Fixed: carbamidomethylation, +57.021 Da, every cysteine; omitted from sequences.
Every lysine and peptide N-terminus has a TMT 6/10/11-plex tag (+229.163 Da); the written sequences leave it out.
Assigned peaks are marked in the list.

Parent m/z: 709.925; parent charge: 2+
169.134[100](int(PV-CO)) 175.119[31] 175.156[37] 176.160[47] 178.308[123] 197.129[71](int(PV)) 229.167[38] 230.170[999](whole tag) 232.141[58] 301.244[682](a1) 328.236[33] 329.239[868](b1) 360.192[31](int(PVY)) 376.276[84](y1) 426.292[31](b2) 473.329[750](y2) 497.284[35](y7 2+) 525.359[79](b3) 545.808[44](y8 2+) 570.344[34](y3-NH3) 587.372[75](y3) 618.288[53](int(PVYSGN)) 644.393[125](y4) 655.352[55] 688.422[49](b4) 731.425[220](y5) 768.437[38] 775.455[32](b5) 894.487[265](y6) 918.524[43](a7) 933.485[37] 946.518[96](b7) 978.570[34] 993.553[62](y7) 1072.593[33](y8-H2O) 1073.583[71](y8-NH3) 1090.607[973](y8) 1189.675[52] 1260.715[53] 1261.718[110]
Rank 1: VPVYSGNPK
How sure: confident, 99%
Other candidates: none close
Mods: only the fixed ones
Chemical formula: C60[13C]8H109N13[15N]2O17
Calculated monoisotopic mass: 1417.8335 Da
Explained intensity: 89%

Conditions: Sample source (organism): Arabidopsis thaliana. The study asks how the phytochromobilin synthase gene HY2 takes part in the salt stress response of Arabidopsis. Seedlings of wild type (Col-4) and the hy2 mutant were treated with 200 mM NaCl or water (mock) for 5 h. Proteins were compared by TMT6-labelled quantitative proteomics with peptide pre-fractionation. Protease for the digest: trypsin. Which instrument and fragmentation? Orbitrap Fusion Lumos and HCD.